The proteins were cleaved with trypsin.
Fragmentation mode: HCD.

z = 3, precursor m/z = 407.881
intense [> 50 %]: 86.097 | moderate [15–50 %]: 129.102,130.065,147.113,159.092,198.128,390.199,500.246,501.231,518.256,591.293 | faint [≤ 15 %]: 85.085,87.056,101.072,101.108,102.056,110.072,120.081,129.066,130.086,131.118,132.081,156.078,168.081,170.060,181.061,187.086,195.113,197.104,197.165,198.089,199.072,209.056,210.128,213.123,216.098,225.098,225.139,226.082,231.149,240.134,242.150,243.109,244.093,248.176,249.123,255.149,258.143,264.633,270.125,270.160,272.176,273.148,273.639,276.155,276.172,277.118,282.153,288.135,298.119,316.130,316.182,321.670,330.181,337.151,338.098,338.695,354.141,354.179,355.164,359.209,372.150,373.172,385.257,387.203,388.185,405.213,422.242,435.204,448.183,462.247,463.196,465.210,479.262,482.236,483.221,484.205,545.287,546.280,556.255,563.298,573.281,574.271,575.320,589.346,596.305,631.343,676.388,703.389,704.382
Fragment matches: 147.113: y1; 276.155: y2; 390.199: y3; 518.256: y4; 631.343: y5; 273.148: y6 3+; 276.172: b2; 405.213: b3; 591.293: b4; 704.382: b5; 129.102: y1-H2O; 130.086: y1-NH3; 258.143: y2-H2O; 373.172: y3-NH3; 500.246: y4-H2O; 501.231: y4-NH3; 387.203: b3-H2O; 388.185: b3-NH3; 573.281: b4-H2O; 574.271: b4-NH3; 101.108: a1; 248.176: a2; 563.298: a4; 216.098: int NE-CO; 226.082: int NE-H2O; 242.150: int LQ; 243.109: int QN; 244.093: int NE; 249.123: int FE-CO; 277.118: int FE; 288.135: int EW-CO; 298.119: int EW-H2O; 316.130: int EW; 354.141: int QNE-H2O; 372.150: int QNE; 463.196: int FEW; 86.097: imm(L/I); 87.056: imm(N); 101.072: imm(Q); 102.056: imm(E); 120.081: imm(F); 159.092: imm(W)
Possible identities:
* KFEWLQNEK: near certain
Modifications: none
Elemental formula: C57H84N14O16
Calculated mass: 1220.6190 Da
Matched intensity: 67%
Cleavages seen: 7 of 8
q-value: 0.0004
Residues the ladder does not order: K1-F2